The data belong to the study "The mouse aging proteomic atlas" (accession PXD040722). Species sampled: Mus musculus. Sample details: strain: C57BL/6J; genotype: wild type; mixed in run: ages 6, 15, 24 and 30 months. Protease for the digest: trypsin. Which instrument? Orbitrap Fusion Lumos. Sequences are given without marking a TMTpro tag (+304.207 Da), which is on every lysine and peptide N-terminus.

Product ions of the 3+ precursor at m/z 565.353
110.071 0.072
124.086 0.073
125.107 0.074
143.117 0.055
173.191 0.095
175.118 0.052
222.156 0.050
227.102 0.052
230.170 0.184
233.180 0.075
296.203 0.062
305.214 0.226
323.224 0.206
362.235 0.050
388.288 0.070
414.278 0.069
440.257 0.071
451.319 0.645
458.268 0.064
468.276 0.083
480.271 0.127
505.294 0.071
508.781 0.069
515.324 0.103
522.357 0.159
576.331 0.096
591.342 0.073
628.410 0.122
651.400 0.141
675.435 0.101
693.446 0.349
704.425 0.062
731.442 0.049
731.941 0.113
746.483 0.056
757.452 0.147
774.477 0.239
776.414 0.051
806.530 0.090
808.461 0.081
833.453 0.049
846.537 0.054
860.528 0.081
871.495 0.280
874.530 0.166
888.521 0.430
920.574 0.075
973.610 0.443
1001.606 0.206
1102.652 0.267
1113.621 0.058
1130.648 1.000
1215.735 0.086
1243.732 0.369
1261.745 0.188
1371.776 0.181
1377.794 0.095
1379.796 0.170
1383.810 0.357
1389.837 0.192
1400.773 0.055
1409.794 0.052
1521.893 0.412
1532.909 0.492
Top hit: RALENIELK
How sure: confident
Not ruled out: none
PTMs: only the fixed ones
Calculated mass: 1693.0384 Da
Intensity explained: 54%
Cleavages seen: 6 of 8
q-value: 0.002
Measured neutral mass: 1693.037 Da
Annotation:
b7: 1130.65
y1: 451.32
a6: 973.61
b5: 888.52
b8: 1243.73
y3: 693.45
b5-NH3: 871.50
a7: 1102.65
b4: 774.48
cleaved tag: 305.21
b3++: 323.22
b6: 1001.61
b4-NH3: 757.45
b3-NH3: 628.41
b2-NH3: 515.32
y3-H2O: 675.44
y4: 806.53
y8-H2O: 1215.74
a5: 860.53
y5: 920.57
b7-NH3: 1113.62
a4: 746.48